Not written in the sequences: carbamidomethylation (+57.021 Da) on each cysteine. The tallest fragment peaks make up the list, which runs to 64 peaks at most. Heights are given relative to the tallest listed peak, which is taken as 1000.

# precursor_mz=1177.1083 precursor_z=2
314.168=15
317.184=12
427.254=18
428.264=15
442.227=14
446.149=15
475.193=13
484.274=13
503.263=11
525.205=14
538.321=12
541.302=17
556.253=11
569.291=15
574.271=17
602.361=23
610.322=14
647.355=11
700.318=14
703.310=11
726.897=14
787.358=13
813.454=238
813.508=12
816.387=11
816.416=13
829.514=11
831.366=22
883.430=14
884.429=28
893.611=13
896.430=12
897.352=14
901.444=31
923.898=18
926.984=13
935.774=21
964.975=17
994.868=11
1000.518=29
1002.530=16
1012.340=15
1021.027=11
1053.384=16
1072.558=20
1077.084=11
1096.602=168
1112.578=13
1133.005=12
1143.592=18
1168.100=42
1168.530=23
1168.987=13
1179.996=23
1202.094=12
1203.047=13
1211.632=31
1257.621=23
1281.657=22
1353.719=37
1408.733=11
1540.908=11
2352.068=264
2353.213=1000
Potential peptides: {"EALLGGCTVVAADPSVPNVQVTR": "high"}
Precursor error: -3.7 ppm; Share of listed intensity explained: 65%; Backbone bonds with an ion: 12 of 22; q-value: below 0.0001; Neutral mass: 2352.202 Da
Fragment assignments:
314.168=15 "b3"
317.184=12 "none"
427.254=18 "b4"
428.264=15 "none"
442.227=14 "none"
446.149=15 "none"
475.193=13 "none"
484.274=13 "b5"
503.263=11 "none"
525.205=14 "none"
538.321=12 "none"
541.302=17 "b6"
556.253=11 "none"
569.291=15 "none"
574.271=17 "none"
602.361=23 "y5"
610.322=14 "none"
647.355=11 "none"
700.318=14 "none"
703.310=11 "none"
726.897=14 "y14++"
787.358=13 "none"
813.454=238 "y7"
813.508=12 "none"
816.387=11 "none"
816.416=13 "none"
829.514=11 "none"
831.366=22 "none"
883.430=14 "b9-H2O"
884.429=28 "none"
893.611=13 "none"
896.430=12 "none"
897.352=14 "none"
901.444=31 "b9"
923.898=18 "none"
926.984=13 "none"
935.774=21 "none"
964.975=17 "none"
994.868=11 "none"
1000.518=29 "b10"
1002.530=16 "none"
1012.340=15 "none"
1021.027=11 "none"
1053.384=16 "none"
1072.558=20 "none"
1077.084=11 "y21++"
1096.602=168 "y10"
1112.578=13 "y22++"
1133.005=12 "none"
1143.592=18 "none"
1168.100=42 "p-H2O++"
1168.530=23 "none"
1168.987=13 "none"
1179.996=23 "none"
1202.094=12 "none"
1203.047=13 "none"
1211.632=31 "y11"
1257.621=23 "b13"
1281.657=22 "none"
1353.719=37 "y13"
1408.733=11 "none"
1540.908=11 "none"
2352.068=264 "none"
2353.213=1000 "p"

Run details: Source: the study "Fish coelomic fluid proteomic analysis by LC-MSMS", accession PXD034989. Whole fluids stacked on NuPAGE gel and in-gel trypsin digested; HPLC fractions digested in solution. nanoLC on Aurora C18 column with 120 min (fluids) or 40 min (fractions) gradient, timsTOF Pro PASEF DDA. Protease for the digest: trypsin. Note that the instrument was timsTOF Pro.